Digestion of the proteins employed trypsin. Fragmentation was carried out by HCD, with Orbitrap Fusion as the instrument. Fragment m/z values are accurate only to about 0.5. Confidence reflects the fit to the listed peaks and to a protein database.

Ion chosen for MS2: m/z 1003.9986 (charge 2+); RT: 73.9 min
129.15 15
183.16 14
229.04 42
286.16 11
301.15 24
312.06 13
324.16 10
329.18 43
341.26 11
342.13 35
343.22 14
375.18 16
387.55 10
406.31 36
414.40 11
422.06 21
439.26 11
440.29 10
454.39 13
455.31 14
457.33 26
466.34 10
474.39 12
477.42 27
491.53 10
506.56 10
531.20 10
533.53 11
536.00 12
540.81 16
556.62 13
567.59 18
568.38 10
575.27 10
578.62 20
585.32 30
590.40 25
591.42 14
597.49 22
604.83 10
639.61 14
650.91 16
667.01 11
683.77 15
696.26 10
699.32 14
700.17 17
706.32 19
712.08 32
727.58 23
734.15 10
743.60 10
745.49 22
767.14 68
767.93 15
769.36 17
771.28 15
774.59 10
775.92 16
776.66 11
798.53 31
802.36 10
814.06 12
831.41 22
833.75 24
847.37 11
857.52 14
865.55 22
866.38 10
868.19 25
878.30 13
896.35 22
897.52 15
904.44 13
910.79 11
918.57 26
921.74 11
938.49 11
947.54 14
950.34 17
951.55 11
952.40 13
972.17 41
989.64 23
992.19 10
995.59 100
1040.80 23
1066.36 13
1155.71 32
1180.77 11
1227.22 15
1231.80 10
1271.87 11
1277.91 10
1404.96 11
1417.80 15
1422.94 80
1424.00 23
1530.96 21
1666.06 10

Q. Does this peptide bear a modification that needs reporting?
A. No, nothing to report.

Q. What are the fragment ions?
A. [(406.31, "y4"), (477.42, "y5"), (590.40, "y6"), (727.58, "y7"), (798.53, "y8"), (1040.80, "y10"), (1155.71, "y11"), (578.62, "y11++"), (1422.94, "y14"), (712.08, "y14++"), (1666.06, "y16"), (833.75, "y16++"), (918.57, "y18++"), (229.04, "b3"), (342.13, "b4"), (457.33, "b5"), (585.32, "b6"), (1417.80, "b14"), (1530.96, "b15"), (767.14, "y15-H2O++"), (324.16, "b4-H2O"), (439.26, "b5-H2O"), (1424.00, "y14 isotope")]

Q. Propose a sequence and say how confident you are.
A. NGGLDQPGLDEIAHLASSGR (high)